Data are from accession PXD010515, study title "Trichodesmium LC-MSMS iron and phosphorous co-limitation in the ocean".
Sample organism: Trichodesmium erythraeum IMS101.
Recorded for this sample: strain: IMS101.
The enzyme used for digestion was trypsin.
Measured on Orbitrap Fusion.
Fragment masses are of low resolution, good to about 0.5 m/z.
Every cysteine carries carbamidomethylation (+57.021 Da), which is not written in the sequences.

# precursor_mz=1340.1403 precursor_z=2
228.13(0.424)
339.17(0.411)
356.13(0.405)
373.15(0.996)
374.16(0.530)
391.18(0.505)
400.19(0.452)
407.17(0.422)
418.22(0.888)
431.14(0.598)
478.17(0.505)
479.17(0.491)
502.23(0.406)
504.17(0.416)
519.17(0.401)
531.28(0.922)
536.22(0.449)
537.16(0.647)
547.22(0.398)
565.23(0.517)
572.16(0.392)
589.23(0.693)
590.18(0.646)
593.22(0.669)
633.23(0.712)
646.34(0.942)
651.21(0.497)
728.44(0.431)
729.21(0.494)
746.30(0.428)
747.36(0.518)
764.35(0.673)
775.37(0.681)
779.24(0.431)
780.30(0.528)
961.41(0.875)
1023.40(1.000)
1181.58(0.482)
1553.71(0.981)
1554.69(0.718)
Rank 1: SAQSYNLQAYPFQGYWEDIGTIK - 0.99
Explained intensity: 43%
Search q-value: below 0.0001
Neutral mass: 2678.266 Da
Interpreted peaks:
356.13: b4-18
418.22: y4
519.17: b5-18
531.28: y5
537.16: b5
633.23: b6-18
646.34: y6
651.21: b6
746.30: b7-18
764.35: b7
775.37: y7
961.41: y8
1181.58: y10
1553.71: y13
1554.69: y13 13C